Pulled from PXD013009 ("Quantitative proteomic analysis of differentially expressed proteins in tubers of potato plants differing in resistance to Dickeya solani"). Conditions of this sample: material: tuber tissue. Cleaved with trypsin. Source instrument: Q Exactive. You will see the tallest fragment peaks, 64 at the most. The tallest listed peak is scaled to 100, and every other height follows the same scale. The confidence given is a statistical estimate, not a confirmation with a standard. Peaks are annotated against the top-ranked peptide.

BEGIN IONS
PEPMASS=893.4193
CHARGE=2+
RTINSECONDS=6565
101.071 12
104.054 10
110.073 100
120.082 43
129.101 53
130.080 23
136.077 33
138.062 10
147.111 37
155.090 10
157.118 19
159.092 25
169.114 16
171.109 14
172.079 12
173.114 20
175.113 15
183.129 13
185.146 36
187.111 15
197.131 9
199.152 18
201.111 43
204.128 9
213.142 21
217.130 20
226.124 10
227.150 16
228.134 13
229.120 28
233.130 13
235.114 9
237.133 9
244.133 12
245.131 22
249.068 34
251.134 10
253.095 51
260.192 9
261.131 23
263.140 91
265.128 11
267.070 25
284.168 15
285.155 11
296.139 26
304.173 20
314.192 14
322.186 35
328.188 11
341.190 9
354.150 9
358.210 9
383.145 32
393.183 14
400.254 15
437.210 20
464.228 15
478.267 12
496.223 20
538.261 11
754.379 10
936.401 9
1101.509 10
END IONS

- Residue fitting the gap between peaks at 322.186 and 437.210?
  Gap 115.024: aspartate (D), residue mass 115.027.

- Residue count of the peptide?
  Residues: 16.

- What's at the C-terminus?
  K = lysine.

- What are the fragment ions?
  110.073 is imm(H), 120.082 is imm(F), 129.101 is y1-H2O, 147.111 is y1, 285.155 is internal-GNI, 304.173 is b3-H2O, 322.186 is b3, 383.145 is y3, 437.210 is b4, 464.228 is y8++, 496.223 is y4, 538.261 is b5, 1101.509 is y10

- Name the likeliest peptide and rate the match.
  ALHDTFSSFGNILSC[Methylthio]K, probability 0.99

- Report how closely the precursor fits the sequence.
  The mass error is +0.8 ppm, as the calculated m/z is 893.4186.

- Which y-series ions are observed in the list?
  y1, y3, y4, y8 and y10.